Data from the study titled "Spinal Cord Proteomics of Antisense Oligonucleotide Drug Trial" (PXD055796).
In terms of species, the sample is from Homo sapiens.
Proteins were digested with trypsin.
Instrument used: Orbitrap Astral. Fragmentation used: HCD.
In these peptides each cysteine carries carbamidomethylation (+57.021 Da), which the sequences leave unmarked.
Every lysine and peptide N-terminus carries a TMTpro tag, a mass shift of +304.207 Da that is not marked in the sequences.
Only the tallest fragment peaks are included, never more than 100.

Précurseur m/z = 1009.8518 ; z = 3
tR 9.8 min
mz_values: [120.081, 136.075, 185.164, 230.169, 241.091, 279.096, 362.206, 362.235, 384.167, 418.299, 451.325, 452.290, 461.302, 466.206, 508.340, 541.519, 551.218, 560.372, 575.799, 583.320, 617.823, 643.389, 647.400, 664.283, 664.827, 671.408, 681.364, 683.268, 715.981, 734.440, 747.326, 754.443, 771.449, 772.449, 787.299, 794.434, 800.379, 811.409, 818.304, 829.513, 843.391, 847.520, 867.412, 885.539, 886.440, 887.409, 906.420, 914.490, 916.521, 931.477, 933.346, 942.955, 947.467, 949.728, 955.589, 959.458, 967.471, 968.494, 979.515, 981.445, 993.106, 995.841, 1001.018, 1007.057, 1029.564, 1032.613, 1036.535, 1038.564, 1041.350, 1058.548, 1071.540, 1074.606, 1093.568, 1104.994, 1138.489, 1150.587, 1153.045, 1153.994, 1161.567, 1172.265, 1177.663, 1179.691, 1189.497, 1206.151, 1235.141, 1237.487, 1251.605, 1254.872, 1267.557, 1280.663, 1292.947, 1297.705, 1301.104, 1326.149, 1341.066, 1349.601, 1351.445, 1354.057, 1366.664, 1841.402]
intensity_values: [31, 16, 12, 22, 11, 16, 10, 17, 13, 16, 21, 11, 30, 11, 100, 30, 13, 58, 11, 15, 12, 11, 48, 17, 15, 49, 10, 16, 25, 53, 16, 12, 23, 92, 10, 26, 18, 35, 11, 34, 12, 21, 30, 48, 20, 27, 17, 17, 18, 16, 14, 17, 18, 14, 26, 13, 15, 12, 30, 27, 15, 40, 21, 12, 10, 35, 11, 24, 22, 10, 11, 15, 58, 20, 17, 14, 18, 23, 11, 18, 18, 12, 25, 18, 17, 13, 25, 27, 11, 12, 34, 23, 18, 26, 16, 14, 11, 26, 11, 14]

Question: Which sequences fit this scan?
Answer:
- GVVSM[Oxidation]ANNGPNTNGSQFFITYGK	very high

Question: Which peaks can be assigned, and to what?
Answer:
120.081 F immonium
136.075 Y immonium
362.206 int(FIT)
362.235 b1
451.325 y1
461.302 b2
508.340 y2
560.372 b3
647.400 b4
671.408 y3
754.443 y4-H2O
772.449 y4
794.434 b5
885.539 y5
979.515 b7
1029.564 b8-CH4SO
1032.613 y6
1093.568 b8
1150.587 b9
1179.691 y7

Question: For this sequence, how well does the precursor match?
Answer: Since the calculated m/z is 1009.8545, the error works out to -2.7 ppm.